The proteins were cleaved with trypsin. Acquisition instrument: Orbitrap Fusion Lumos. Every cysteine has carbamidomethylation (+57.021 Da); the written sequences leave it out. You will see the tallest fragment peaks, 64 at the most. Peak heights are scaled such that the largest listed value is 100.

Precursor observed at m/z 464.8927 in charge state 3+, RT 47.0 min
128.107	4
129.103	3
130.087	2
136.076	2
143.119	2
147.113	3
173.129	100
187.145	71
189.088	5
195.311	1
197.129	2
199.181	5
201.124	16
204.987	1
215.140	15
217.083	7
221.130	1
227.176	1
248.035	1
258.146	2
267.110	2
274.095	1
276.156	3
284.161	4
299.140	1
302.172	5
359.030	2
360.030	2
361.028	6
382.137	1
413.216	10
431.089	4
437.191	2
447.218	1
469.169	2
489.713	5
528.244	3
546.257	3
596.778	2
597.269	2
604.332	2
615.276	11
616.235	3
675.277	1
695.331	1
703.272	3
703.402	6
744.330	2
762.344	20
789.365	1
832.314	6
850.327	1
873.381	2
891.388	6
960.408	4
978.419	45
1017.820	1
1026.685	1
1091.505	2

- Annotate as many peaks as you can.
  y1 147.113; y2 276.156; y3 413.216; y4 528.244; y5 615.276; y6 762.344; y7 891.388; y8 978.419; y8 2+ 489.713; y9 1091.505; y9 2+ 546.257; y10 2+ 596.778; b2 201.124; b3 302.172; y1-H2O 129.103; y1-NH3 130.087; y2-H2O 258.146; y5-H2O 597.269; y6-H2O 744.330; y7-H2O 873.381; y7-H2O 2+ 437.191; y8-H2O 960.408; b3-H2O 284.161; a2 173.129; internal IT-CO 187.145; internal SE-CO 189.088; internal IT-H2O 197.129; internal IT 215.140; internal SE 217.083; internal HE 267.110; internal DHE 382.137; internal SDHE 469.169

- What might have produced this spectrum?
  SITLSEFSDHEK
Est. probability: 99%

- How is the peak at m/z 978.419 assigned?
  m/z 978.419 is labelled y8, which refers to the last 8 residues (SEFSDHEK), charge 1+.

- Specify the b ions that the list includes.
  b2 and b3.